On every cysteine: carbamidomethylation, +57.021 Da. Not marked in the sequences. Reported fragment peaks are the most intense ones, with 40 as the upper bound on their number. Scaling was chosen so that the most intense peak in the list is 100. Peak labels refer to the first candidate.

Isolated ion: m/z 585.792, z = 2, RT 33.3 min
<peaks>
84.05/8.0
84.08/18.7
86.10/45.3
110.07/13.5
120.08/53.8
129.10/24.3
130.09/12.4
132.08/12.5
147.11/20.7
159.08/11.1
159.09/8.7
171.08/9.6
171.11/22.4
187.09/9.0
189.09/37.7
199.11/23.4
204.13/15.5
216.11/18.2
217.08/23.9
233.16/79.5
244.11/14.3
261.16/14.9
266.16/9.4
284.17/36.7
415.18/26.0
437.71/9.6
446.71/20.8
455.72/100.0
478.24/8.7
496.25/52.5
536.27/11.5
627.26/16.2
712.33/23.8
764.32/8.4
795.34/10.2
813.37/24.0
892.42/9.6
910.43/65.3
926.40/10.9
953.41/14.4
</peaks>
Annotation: 147.11 y1 | 284.17 y2 | 496.25 y4 | 712.33 y6 | 813.37 y7 | 910.43 y8 | 455.72 y8^2 | 261.16 b2 | 129.10 y1-18 | 130.09 y1-17 | 266.16 y2-18 | 478.24 y4-18 | 892.42 y8-18 | 446.71 y8-18^2 | 233.16 a2 | 171.11 int(PT-28) | 189.09 int(TD-28) | 199.11 int(PT) | 217.08 int(TD) | 415.18 int(PTTD) | 627.26 int(PTTDPD) | 84.08 K-17 immonium | 86.10 L/I immonium | 110.07 H immonium | 120.08 F immonium
First choice: LFPTTDPDHK (99%)
Modifications: none; Chemical formula: C53H79N13O17; Explained intensity: 82%; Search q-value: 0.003; Source protein: Uncharacterized protein (F7D13_15245, A0ABX6EKF6); Protein positions: 150-159; Measured neutral mass: 1169.569 Da

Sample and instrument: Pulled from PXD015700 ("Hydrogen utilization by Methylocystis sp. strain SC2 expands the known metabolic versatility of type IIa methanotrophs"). The biological material was derived from Methylocystis hydrogenophila. Conditions of this sample: strain: SC2; material: cells. The protease here was trypsin. Data were collected on Q Exactive.